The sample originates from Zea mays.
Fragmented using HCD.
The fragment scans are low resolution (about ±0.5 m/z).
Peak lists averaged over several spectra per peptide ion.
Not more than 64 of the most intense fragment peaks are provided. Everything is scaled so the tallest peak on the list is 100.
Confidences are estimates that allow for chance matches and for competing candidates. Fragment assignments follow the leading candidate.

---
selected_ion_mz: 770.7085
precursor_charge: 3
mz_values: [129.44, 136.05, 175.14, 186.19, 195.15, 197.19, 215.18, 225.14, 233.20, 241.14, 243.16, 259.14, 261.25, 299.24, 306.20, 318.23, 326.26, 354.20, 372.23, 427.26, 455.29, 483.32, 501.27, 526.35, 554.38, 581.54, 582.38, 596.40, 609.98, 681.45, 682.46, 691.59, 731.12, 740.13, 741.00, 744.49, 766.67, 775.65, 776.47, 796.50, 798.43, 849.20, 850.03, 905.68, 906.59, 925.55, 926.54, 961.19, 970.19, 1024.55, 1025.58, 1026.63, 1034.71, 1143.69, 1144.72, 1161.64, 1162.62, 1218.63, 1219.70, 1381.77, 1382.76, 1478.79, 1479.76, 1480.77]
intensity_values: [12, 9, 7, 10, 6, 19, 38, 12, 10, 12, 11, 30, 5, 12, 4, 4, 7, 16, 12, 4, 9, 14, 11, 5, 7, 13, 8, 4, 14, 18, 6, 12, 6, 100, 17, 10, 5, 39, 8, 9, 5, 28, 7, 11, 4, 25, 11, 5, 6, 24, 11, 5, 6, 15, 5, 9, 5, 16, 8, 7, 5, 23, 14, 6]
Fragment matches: 175.14 is y1 +R; 306.20 is y2 +M; 681.45 is y5 +VYI; 796.50 is y6 +D; 925.55 is y7 +E; 1024.55 is y8 +V; 1161.64 is y9 +H; 581.54 is y9^2; 1218.63 is y10 +G; 609.98 is y10^2; 1381.77 is y11 +Y; 691.59 is y11^2; 1478.79 is y12 +P; 740.13 is y12^2; 775.65 is y13^2 +A; 849.20 is y14^2 +F; 905.68 is y15^2 +I; 970.19 is y16^2 +E; 1034.71 is y17^2 +E; 243.16 is b2 +EI; 372.23 is b3 +E; 501.27 is b4 +E; 731.12 is y12-18^2; 961.19 is y16-18^2; 225.14 is b2-18; 354.20 is b3-18; 483.32 is b4-18; 596.40 is b5-18; 215.18 is a2; 136.05 is immonium Y; 926.54 is y7 isotope; 1025.58 is y8 isotope; 1162.62 is y9 isotope; 1219.70 is y10 isotope; 1382.76 is y11 isotope; 1479.76 is y12 isotope
ID: EIEEIFAPYGHVEDVYIMR
Probability correct: 99%
Modifications: none
Chemical formula: C106H156N24O32S
Intensity explained: 69%
Bonds covered: 15 of 18
Residues whose order the peaks leave open: E1-I2, V15-I17